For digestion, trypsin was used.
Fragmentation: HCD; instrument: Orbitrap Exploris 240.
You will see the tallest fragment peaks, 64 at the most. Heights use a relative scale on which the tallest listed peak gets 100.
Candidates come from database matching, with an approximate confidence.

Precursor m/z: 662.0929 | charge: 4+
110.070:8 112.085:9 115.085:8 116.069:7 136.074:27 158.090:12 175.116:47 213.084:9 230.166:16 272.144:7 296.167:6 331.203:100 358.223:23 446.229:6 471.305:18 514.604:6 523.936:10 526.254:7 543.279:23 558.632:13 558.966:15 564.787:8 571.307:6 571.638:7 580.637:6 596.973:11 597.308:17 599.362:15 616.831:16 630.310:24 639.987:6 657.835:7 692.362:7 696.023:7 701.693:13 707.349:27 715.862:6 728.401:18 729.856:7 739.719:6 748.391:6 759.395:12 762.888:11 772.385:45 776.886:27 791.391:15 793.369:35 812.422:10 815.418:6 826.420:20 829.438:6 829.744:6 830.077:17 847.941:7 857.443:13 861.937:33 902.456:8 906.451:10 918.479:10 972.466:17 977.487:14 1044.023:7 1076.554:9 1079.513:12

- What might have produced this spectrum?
  [TMT6plex]-QLQEEDRGIDRVAIYSPDGVR (99%)

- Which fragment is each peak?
  331.203 (y3), 175.116 (y1), 772.385 (b18+++), 793.369 (y7), 861.937 (b13-NH3++), 707.349 (b10++), 776.886 (b11-NH3++), 136.074 (imm(Y)), 630.310 (y6), 543.279 (y5), 358.223 (b1), 826.420 (b12-NH3++), 728.401 (b4), 471.305 (b2), 972.466 (b6), 597.308 (y16+++ iso1), 616.831 (y11++), 230.166 (cleaved tag), 791.391 (b19+++), 558.966 (y15+++ iso1), 599.362 (b3), 977.487 (y9), 558.632 (y15+++), 857.443 (b5), 701.693 (b16+++), 759.395 (y14++), 158.090 (y1-NH3), 1079.513 (y19-NH3++), 596.973 (y16+++), 906.451 (y8), 523.936 (b11+++), 918.479 (b14-NH3++), 112.085 (imm(R-NH3)), 1076.554 (y10), 213.084 (internal PD), 564.787 (b7++), 272.144 (y5++), 657.835 (prec-NH3++++), 526.254 (y5-NH3), 446.229 (y4), 639.987 (y17+++), 580.637 (b13+++)

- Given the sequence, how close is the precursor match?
  The theoretical m/z is 662.1016, which gives an error of -13.1 ppm.

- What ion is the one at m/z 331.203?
  It is y3 at m/z 331.203: the last 3 residues (GVR), charge 1+.